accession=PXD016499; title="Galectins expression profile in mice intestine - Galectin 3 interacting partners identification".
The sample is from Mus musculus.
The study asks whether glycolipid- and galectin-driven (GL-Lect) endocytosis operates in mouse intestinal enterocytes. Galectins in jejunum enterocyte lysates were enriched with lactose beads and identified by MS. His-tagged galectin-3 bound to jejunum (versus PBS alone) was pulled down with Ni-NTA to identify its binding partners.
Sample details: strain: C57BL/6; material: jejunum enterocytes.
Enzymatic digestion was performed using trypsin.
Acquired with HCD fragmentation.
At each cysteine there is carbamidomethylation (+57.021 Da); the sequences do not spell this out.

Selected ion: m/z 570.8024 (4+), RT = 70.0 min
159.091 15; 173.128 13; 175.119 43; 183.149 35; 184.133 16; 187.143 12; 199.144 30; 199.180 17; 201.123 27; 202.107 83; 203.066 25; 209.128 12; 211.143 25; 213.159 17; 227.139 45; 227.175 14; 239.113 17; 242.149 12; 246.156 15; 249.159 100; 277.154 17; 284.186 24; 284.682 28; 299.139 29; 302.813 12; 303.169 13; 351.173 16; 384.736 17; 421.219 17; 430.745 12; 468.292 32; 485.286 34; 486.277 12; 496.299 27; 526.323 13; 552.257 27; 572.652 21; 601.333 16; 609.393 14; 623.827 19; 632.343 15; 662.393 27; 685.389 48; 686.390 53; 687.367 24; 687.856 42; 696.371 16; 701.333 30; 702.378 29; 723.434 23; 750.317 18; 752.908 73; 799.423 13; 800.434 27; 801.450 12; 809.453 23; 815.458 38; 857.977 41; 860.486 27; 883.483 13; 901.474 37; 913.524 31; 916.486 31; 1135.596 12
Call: YISDSPILQQFQHNIHLAR
Assignment confidence: 99%
Modified residues: none
Molecular formula: C103H158N30O29
Calculated monoisotopic mass: 2279.1811 Da
Intensity explained: 32%
Bonds covered: 14 of 18
Protein: Nicotinamide/nicotinic acid mononucleotide adenylyltransferase 3 (Nmnat3, Q99JR6)
Position in protein: 174-192
Measured neutral mass: 2279.180 Da
Peak labels: y1 (175.119) | y2 (246.156) | y4 (496.299) | y5 (609.393) | y6 (723.434) | y7 (860.486) | y7^2+ (430.745) | y9 (1135.596) | y10^2+ (632.343) | y11^2+ (696.371) | y12^2+ (752.908) | y13^2+ (809.453) | y14^2+ (857.977) | y15^3+ (601.333) | b2 (277.154) | y10-NH3^2+ (623.827) | y11-NH3^2+ (687.856) | a2 (249.159)